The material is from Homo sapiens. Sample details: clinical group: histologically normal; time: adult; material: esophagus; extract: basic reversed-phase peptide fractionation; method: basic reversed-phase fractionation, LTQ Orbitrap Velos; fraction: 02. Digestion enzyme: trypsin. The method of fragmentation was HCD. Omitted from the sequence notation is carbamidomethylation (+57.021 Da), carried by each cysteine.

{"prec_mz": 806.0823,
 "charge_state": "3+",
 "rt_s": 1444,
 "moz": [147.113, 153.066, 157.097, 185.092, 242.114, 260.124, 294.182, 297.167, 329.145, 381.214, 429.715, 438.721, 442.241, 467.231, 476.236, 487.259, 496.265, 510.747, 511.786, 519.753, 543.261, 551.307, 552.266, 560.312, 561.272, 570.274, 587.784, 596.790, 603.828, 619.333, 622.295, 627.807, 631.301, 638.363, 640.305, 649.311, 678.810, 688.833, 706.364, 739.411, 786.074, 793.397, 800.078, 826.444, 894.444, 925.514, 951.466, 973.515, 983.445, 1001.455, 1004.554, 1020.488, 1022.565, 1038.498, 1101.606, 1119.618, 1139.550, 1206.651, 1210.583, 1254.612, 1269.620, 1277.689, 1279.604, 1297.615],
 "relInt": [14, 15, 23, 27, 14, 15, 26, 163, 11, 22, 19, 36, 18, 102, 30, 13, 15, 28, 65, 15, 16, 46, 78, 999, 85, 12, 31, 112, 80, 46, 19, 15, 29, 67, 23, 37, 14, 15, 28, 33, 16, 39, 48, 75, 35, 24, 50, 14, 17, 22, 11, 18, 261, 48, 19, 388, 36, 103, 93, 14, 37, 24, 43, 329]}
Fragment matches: 147.113 is y1, 442.241 is y4, 638.363 is y6, 739.411 is y7, 826.444 is y8, 925.514 is y9, 1022.565 is y10, 511.786 is y10^2+, 1119.618 is y11, 560.312 is y11^2+, 1206.651 is y12, 603.828 is y12^2+, 1277.689 is y13, 297.167 is b2, 619.333 is b5, 706.364 is b6, 793.397 is b7, 894.444 is b8, 951.466 is b9, 476.236 is b9^2+, 1038.498 is b10, 519.753 is b10^2+, 1139.550 is b11, 570.274 is b11^2+, 1210.583 is b12, 1297.615 is b13, 649.311 is b13^2+, 1004.554 is y10-H2O, 1101.606 is y11-H2O, 551.307 is y11-H2O^2+, 438.721 is b8-H2O^2+, 467.231 is b9-H2O^2+, 1020.488 is b10-H2O, 510.747 is b10-H2O^2+, 561.272 is b11-H2O^2+, 596.790 is b12-H2O^2+, 1279.604 is b13-H2O, 640.305 is b13-H2O^2+, 688.833 is b14-H2O^2+, 1269.620 is a13, 800.078 is precursor-H2O^3+, 157.097 is int. SP-CO, 185.092 is int. SP, 242.114 is int. STA-H2O, 260.124 is int. STA, 294.182 is int. PPV, 381.214 is int. SPPV
Possible sequences:
- [Carbamyl]-PRPPQSSTGSTASPPVSTPVTGHK (high, 99%)
Modified residues: carbamylation on the N-terminus | Chemical formula: C102H166N32O36 | Monoisotopic mass: 2415.2143 Da | Backbone bonds with an ion: 17 of 23 | Source protein: Lipoma-preferred partner (LPP, Q93052) | Precursor neutral mass: 2415.225 Da | Order taken from the database: P1-R2, P3-Q5, P19-V20, T21-H23